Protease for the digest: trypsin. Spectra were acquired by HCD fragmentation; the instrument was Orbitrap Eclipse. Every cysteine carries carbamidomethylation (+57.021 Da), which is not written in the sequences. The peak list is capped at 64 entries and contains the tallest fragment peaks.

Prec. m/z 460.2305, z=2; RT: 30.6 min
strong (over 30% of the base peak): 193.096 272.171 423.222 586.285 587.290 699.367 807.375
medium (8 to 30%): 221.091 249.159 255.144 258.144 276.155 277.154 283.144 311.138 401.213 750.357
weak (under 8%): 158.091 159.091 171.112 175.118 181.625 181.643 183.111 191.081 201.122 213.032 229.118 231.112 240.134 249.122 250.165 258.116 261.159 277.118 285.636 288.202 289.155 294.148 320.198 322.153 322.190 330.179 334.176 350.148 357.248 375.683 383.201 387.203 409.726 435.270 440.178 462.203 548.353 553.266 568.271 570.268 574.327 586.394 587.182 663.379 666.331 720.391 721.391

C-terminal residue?
Lysine (K).

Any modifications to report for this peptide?
No, there is none to report.

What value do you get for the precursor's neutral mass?
Using (m/z − 1.00728) × 2, the mass is 918.446 Da.

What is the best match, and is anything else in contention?
GYIYFEK (confidence 0.90)

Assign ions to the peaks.
a2 193.096 | b2 221.091 | internal-FE-CO 249.122 | internal-YI-CO 249.159 | y2-H2O 258.144 | y2 276.155 | internal-FE 277.118 | internal-YI 277.154 | internal-YF-CO 283.144 | internal-YF 311.138 | b3 334.176 | y3 423.222 | internal-YFE 440.178 | internal-IYFE 553.266 | y4-H2O 568.271 | y4 586.285 | y5 699.367

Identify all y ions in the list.
y2, y3, y4 and y5.

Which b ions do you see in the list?
b2 and b3.

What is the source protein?
Vacuolar protein sorting-associated protein 38 (VPS38, Q05919), residues 318 to 324.